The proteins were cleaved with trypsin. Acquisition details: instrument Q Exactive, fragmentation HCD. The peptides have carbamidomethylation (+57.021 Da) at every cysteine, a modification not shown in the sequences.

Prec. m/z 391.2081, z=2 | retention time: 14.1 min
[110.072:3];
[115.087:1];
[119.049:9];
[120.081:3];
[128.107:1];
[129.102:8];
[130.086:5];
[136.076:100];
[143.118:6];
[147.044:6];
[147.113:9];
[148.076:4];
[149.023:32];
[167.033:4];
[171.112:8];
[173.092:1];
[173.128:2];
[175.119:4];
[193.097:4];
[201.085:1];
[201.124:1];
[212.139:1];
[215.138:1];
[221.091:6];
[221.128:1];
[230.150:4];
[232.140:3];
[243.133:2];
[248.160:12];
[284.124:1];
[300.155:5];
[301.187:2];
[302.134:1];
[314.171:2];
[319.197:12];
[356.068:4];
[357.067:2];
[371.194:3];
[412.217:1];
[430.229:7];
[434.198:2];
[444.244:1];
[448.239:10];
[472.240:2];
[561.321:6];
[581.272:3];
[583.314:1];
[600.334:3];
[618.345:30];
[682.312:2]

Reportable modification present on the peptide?
None.

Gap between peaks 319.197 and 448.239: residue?
A difference of 129.042 is observed; it matches glutamate (E), residue mass 129.043.

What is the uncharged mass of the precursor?
A neutral mass of 780.402 Da follows from (m/z − 1.00728) × 2.

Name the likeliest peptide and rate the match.
1. YGIEATK (confidence 99%)

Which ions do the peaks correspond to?
129.102 y1-H2O, 130.086 y1-NH3, 136.076 imm. Y, 143.118 int. GI-CO, 147.113 y1, 171.112 int. GI, 173.092 int. AT, 193.097 a2, 201.085 int. EA, 215.138 int. IE-CO, 221.091 b2, 230.150 y2-H2O, 243.133 int. IE, 248.160 y2, 284.124 int. EAT-H2O, 300.155 int. GIE, 301.187 y3-H2O, 302.134 int. EAT, 314.171 int. IEA, 319.197 y3, 371.194 int. GIEA, 430.229 y4-H2O, 448.239 y4, 561.321 y5, 600.334 y6-H2O, 618.345 y6

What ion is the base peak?
The peak at m/z 136.076 comes from imm. Y, that is, the immonium ion of tyrosine.

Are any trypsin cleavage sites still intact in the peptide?
The peptide contains none.

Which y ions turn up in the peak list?
y1, y2, y3, y4, y5 and y6.

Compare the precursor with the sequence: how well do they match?
Against the calculated m/z of 391.2082, the error is -0.2 ppm.